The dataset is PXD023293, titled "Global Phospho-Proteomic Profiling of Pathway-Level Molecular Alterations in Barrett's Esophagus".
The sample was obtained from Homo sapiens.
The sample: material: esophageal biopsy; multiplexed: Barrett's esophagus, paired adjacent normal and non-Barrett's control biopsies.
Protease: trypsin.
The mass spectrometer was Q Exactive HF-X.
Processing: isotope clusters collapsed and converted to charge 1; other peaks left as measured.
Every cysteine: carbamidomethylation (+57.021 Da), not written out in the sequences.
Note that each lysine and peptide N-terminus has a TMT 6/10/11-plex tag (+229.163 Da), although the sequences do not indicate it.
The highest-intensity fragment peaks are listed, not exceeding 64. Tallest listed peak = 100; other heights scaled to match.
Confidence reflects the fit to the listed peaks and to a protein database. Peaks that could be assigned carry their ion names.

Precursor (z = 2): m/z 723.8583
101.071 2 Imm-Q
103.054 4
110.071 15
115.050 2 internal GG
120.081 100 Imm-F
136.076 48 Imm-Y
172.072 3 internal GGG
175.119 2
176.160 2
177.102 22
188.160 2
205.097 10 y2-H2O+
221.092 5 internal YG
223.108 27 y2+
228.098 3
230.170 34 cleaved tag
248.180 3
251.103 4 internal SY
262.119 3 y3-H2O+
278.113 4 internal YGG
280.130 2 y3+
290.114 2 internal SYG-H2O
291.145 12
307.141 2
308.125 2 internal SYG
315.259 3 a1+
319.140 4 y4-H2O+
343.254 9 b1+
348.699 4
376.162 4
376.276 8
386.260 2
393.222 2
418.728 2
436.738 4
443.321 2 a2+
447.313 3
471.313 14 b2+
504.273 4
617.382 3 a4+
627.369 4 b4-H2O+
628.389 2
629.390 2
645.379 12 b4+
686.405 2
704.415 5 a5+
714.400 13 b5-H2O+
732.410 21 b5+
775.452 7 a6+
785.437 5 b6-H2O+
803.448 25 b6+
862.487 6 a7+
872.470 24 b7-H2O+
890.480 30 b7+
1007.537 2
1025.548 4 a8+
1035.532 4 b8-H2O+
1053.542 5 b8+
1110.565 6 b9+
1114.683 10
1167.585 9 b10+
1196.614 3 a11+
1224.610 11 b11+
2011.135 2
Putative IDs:
1. LQSSSASYGGGFG: 0.99
Formula: C60[13C]4H96N15[15N]O22
Calculated mass: 1445.6990 Da
Share of listed intensity explained: 80%
Protein match: Keratin, type I cytoskeletal 13 (KRT13, P13646)
Protein's organism: Homo sapiens
Precursor neutral mass: 1445.702 Da
Termini: one end was not made by the enzyme